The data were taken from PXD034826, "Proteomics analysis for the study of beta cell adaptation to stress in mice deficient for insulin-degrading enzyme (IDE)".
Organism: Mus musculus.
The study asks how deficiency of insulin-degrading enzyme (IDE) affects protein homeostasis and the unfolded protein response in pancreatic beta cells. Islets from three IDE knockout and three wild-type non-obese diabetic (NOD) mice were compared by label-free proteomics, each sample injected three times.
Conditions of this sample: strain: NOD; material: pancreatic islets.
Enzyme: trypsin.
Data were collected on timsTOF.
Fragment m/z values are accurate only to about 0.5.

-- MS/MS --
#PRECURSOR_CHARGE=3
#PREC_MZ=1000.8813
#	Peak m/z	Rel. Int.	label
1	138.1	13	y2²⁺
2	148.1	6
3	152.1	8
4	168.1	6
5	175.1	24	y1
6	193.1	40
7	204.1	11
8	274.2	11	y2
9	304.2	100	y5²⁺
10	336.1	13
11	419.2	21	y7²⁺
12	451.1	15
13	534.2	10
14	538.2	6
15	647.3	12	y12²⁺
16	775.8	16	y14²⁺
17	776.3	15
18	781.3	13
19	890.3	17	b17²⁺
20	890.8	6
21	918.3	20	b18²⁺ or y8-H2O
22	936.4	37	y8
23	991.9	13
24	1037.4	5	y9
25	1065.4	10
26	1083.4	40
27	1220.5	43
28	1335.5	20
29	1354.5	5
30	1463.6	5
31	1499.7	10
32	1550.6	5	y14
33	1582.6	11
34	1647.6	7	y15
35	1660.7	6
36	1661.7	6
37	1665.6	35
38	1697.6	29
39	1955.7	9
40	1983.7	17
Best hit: EEPGFLTGLKIPAPWAAGKTVETVHPVR 90%
Modifications: none | Matched intensity: 41% | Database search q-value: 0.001 | Protein: HECT domain E3 ubiquitin protein ligase 4 (Hectd4, E9Q2E4) | Position in protein: 1050-1077 | Species: Mus musculus | Stretches of unproven order: E1-A13, W15-A16, G18-K19, E22-T23, V24-P26